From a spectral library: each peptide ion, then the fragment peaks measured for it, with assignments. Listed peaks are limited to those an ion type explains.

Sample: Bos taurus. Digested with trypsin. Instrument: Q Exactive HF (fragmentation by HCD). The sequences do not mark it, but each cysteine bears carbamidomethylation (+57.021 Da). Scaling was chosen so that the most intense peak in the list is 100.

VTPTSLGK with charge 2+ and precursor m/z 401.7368
147.113 2 y1
173.128 11 a2
187.108 100 y2-NH3
201.123 5 b2
204.134 1 y2
286.142 1 internal PTS
301.678 8 y6^2+
317.218 1 y3
404.253 2 y4
505.296 2 y5
584.337 1 y6-H2O
602.350 12 y6
Estimated probability: 99%

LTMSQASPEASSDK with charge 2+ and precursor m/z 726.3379
187.145 22 a2
197.129 15 b2-H2O
215.139 35 b2
216.097 10 internal SQ
219.081 11 internal MS
328.170 18 b3-H2O
507.245 11 y5
733.338 53 y7
820.368 63 y8
891.404 100 y9
1002.442 20 y10-NH3
1019.461 20 y10
1106.505 55 y11
1237.544 26 y12
Estimated probability: 99%

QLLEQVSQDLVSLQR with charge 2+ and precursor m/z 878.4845
175.119 45 y1
214.155 29 a2
242.150 30 b2
355.234 19 b3
503.295 45 y4
715.450 19 y6
830.468 17 y7
869.482 78 prec-H2O^2+
1045.568 100 y9
1144.629 53 y10
1272.685 25 y11
1401.717 29 y12
Estimated probability: 99%

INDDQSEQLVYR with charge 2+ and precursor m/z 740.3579
175.118 20 y1
211.104 21 b2-NH3
228.134 46 b2
338.181 76 y2
343.162 19 b3
437.252 26 y3
807.432 32 y6
894.463 100 y7
1022.529 35 y8
1137.557 46 y9
1252.561 68 y10
Estimated probability: 99%

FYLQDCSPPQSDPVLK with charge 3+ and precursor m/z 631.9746
147.113 84 y1
260.197 56 y2
283.145 29 a2
311.139 25 b2
359.267 21 y3
442.246 22 y8^2+
456.319 48 y4
490.774 100 y9^2+
525.227 24 internal PPQSD
658.386 17 y6
667.312 12 b5
786.438 15 y7
883.489 77 y8
980.537 26 y9
Estimated probability: 99%